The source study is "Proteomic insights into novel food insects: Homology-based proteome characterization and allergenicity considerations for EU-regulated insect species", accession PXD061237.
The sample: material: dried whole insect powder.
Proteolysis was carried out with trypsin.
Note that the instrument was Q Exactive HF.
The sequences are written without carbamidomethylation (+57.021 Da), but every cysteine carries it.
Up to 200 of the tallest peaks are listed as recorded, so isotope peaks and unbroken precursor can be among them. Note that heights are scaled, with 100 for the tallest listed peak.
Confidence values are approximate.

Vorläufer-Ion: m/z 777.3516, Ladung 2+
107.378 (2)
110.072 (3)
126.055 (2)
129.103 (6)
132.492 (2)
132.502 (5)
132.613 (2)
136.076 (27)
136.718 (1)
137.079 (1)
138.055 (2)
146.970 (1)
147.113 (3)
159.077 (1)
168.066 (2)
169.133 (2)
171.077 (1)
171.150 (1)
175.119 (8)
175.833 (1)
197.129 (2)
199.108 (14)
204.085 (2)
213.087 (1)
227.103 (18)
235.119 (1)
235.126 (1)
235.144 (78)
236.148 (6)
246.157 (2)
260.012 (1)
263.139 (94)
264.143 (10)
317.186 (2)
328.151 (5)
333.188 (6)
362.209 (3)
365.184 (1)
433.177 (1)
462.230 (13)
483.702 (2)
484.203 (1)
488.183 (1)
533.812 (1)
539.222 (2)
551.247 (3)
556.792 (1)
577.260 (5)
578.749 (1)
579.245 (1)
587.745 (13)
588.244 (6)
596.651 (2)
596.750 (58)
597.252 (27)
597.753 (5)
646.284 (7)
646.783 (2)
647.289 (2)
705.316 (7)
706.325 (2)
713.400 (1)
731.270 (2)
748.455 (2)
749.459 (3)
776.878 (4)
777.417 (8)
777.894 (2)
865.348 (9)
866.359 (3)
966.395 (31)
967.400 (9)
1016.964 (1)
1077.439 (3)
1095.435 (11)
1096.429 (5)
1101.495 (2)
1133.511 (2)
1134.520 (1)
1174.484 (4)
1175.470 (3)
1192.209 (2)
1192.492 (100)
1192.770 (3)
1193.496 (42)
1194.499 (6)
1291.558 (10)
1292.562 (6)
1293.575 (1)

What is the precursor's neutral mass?
The m/z less the proton mass (1.00728), all multiplied by 2, is 1552.689 Da.

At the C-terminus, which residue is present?
Arginine, i.e. R.

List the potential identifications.
YVVPETCQDESAR (prob. 99%)

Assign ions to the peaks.
175.119 [y1 +R], 246.157 [y2 +A], 333.188 [y3 +S], 462.230 [y4 +E], 577.260 [y5 +D], 705.316 [y6 +Q], 865.348 [y7 +C], 433.177 [y7^2], 966.395 [y8 +T], 483.702 [y8^2], 1095.435 [y9 +E], 1192.492 [y10 +P], 596.750 [y10^2], 1291.558 [y11 +V], 646.284 [y11^2], 263.139 [b2 +YV], 362.209 [b3 +V], 539.222 [y9-H2O^2], 1174.484 [y10-H2O], 1175.470 [y10-NH3], 587.745 [y10-H2O^2], 235.144 [a2], 159.077 [internal SA], 169.133 [internal VP-CO], 197.129 [internal VP], 199.108 [internal PE-CO], 227.103 [internal PE], 328.151 [internal PET], 488.183 [internal PETC], 731.270 [internal PETCQD], 136.076 [imm(Y)], 137.079 [imm(Y) M+1], 236.148 [a2 M+1], 264.143 [b2 M+1], 484.203 [y8^2 M+1], 588.244 [y10-H2O^2 M+1], 597.252 [y10^2 M+1], 597.753 [y10^2 M+2], 646.783 [y11^2 M+1], 647.289 [y11^2 M+2], 706.325 [y6 M+1], 967.400 [y8 M+1], 1096.429 [y9 M+1], 1193.496 [y10 M+1], 1194.499 [y10 M+2], 1292.562 [y11 M+1], 1293.575 [y11 M+2]

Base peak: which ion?
The ion observed at m/z 1192.492 is y10. It represents the last 10 residues (PETCQDESAR), charge 1+.

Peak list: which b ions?
b2 and b3.

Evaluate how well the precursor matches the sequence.
Calc. m/z 777.3487, error +3.8 ppm.